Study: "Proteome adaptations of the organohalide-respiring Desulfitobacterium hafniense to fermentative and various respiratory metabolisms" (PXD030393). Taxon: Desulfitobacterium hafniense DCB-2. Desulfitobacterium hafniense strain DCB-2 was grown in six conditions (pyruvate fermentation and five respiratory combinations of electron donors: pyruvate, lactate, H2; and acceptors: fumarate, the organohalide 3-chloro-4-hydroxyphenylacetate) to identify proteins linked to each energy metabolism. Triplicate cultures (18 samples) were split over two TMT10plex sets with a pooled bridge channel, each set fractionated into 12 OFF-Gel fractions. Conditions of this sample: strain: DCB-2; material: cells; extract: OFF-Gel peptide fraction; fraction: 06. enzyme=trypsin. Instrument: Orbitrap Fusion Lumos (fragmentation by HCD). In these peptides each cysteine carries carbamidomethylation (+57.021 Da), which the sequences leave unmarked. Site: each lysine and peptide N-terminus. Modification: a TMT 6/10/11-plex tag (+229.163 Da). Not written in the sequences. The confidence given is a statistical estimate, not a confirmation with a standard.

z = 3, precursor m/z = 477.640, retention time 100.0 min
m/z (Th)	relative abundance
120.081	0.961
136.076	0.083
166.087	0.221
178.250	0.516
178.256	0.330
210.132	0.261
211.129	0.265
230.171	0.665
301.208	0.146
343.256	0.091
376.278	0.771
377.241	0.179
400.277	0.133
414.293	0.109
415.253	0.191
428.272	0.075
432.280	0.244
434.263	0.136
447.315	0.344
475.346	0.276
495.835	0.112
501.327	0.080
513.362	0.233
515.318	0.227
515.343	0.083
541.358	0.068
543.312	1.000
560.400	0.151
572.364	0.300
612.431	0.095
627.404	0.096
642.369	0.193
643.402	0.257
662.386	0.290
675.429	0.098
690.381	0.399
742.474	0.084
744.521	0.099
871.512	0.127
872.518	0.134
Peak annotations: 230.17 = intact tag, 376.28 = y1+, 400.28 = b2+, 447.32 = y2+, 501.33 = b3+, 560.40 = y3+, 572.36 = b4+, 643.40 = b5+, 675.43 = y4+, 871.51 = b7+, 872.52 = b7+ isotope
Possible peptides:
#1 GLTAALDLAK 0.98
Monoisotopic mass: 1429.8910 Da
Backbone bonds with an ion: 8 of 9
Protein match: FAD dependent oxidoreductase (Dhaf_3145, B8G1B5)
Protein positions: 124-133
Residues whose order the peaks leave open: G1-L2